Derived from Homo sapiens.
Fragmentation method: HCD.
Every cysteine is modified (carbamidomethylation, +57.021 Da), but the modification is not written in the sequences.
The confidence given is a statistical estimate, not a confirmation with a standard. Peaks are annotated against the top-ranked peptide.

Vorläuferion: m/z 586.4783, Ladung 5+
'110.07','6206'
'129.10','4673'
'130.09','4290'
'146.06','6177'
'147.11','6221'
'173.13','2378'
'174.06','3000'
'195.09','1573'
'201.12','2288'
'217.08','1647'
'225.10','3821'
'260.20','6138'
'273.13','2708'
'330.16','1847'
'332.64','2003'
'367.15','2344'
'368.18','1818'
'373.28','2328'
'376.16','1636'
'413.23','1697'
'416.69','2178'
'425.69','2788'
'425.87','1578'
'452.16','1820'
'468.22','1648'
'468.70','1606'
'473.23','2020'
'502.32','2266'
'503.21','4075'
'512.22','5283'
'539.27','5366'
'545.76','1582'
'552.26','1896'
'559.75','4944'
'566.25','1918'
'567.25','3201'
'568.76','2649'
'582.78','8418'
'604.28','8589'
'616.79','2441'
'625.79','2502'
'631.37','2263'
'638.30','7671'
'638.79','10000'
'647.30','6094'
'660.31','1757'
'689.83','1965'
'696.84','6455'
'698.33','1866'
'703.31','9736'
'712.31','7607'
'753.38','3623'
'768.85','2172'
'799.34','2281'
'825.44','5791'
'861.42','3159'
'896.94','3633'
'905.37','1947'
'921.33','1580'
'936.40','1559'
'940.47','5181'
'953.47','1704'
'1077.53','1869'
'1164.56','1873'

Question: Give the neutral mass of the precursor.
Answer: It comes to 2927.355 Da, via (m/z − 1.00728) × 5.

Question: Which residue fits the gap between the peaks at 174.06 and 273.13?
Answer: Here the gap is 99.07, a match for valine (V) with its residue mass of 99.07.

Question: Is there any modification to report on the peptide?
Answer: Yes. To report: acetylation on the N-terminus.

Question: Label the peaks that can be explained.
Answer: 147.11 -> y(1) +K; 260.20 -> y(2) +I; 373.28 -> y(3) +I; 502.32 -> y(4) +E; 631.37 -> y(5) +E; 825.44 -> y(7) +GH; 413.23 -> y(7)^2+; 940.47 -> y(8) +D; 1077.53 -> y(9) +H; 539.27 -> y(9)^2+; 1164.56 -> y(10) +S; 582.78 -> y(10)^2+; 647.30 -> y(11)^2+ +E; 696.84 -> y(12)^2+ +V; 753.38 -> y(13)^2+ +L; 861.42 -> y(15)^2+ +SE; 896.94 -> y(16)^2+ +A; 953.47 -> y(17)^2+ +L; 174.06 -> b(1) +[Acetyl]-M; 273.13 -> b(2) +V; 799.34 -> b(8); 936.40 -> b(9) +H; 468.70 -> b(9)^2+; 512.22 -> b(10)^2+ +S; 568.76 -> b(11)^2+ +L; 604.28 -> b(12)^2+ +A; 712.31 -> b(14)^2+ +SE; 768.85 -> b(15)^2+ +L; 129.10 -> y(1)-H2O; 130.09 -> y(1)-NH3; 638.30 -> y(11)-H2O^2+; 503.21 -> b(10)-H2O^2+; 559.75 -> b(11)-H2O^2+; 638.79 -> b(13)-H2O^2+; 703.31 -> b(14)-H2O^2+; 146.06 -> a(1); 173.13 -> int SL-CO; 195.09 -> int GH; 201.12 -> int SL; 217.08 -> int SE; 225.10 -> int SH; 330.16 -> int SEL; 110.07 -> immonium H

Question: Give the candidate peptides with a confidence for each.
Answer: {"[Acetyl]-MVSSHSAGHSLASELVESHDGHEEIIK": "99%"}

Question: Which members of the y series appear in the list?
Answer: y1, y2, y3, y4, y5, y7, y8, y9, y10, y11, y12, y13, y15, y16 and y17.

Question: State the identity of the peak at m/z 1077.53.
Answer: Peak at m/z 1077.53, assigned y(9): the last 9 residues (HDGHEEIIK), charge 1+.

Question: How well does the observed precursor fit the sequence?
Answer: By calculation the m/z is 586.4817, which means an error of -5.7 ppm.

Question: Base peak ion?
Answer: The ion b(13)-H2O^2+ gives the peak at m/z 638.79; it corresponds to the first 13 residues (MVSSHSAGHSLAS), charge 2+ after loss of water.